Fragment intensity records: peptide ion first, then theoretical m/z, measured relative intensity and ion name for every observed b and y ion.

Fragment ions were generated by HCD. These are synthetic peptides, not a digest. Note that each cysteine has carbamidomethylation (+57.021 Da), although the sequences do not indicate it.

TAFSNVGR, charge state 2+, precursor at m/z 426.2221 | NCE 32
173.092; 37 <b2>
175.119; 7 <y1>
232.140; 8 <y2>
320.160; 2 <b3>
331.209; 6 <y3>
340.180; 3 <y6²⁺>
445.252; 21 <y4>
532.284; 72 <y5>
679.352; 100 <y6>
750.389; 11 <y7>

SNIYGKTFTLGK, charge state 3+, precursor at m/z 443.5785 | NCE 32
147.113; 27 <y1>
202.082; 100 <b2>
204.134; 59 <y2>
283.171; 1 <y5²⁺>
315.166; 7 <b3>
317.218; 28 <y3>
397.742; 11 <y7²⁺>
418.266; 35 <y4>
426.253; 34 <y8²⁺>
507.785; 60 <y9²⁺>
564.327; 9 <y10²⁺>
565.334; 25 <y5>
621.348; 2 <y11²⁺>
666.382; 70 <y6>
764.394; 2 <b7>
794.477; 9 <y7>
851.499; 48 <y8>
1014.562; 16 <y9>

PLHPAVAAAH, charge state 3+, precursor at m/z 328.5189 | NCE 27
156.077; 100 <y1>
174.605; 4 <b3²⁺>
185.098; 2 <y4²⁺>
223.132; 13 <b4²⁺>
227.114; 33 <y2>
258.650; 22 <b5²⁺>
298.151; 23 <y3>
308.184; 5 <b6²⁺>
318.677; 19 <y7²⁺>
343.703; 5 <b7²⁺>
348.203; 70 <b3>
369.188; 45 <y4>
387.206; 3 <y8²⁺>
445.256; 5 <b4>
468.257; 32 <y5>
516.293; 19 <b5>
539.294; 15 <y6>
615.361; 6 <b6>
636.346; 17 <y7>
686.398; 7 <b7>
757.436; 5 <b8>

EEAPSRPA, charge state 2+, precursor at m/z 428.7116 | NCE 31
187.108; 6 <y2>
259.092; 16 <b2>
264.150; 70 <y5²⁺>
299.669; 2 <y6²⁺>
343.209; 4 <y3>
430.241; 35 <y4>
527.294; 100 <y5>
598.331; 40 <y6>
727.373; 4 <y7>

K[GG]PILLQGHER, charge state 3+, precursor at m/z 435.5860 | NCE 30
175.119; 20 <y1>
221.114; 12 <y3²⁺>
249.625; 12 <y4²⁺>
304.162; 14 <y2>
313.654; 8 <y5²⁺>
340.198; 8 <b2>
370.196; 8 <y6²⁺>
426.738; 16 <y7²⁺>
441.220; 17 <y3>
453.282; 32 <b3>
483.280; 14 <y8²⁺>
498.242; 100 <y4>
531.806; 62 <y9²⁺>
566.366; 58 <b4>
626.300; 70 <y5>
679.450; 29 <b5>
739.385; 40 <y6>
852.469; 49 <y7>
965.553; 11 <y8>
1062.605; 5 <y9>

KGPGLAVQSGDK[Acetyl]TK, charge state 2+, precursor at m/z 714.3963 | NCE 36
147.113; 41 <y1>
186.124; 8 <b2>
248.160; 56 <y2>
340.198; 4 <b4>
418.266; 60 <y3>
453.282; 22 <b5>
524.319; 21 <b6>
533.293; 15 <y4>
590.314; 45 <y5>
621.838; 37 <y12²⁺>
623.388; 25 <b7>
641.344; 3 <b13²⁺>
650.349; 8 <y13²⁺>
677.346; 86 <y6>
751.446; 15 <b8>
805.405; 47 <y7>
838.478; 4 <b9>
895.500; 3 <b10>
904.473; 78 <y8>
975.511; 100 <y9>
1010.527; 43 <b11>
1088.595; 17 <y10>
1145.616; 35 <y11>
1180.632; 16 <b12>
1242.669; 19 <y12>
1281.680; 18 <b13>
1299.690; 44 <y13>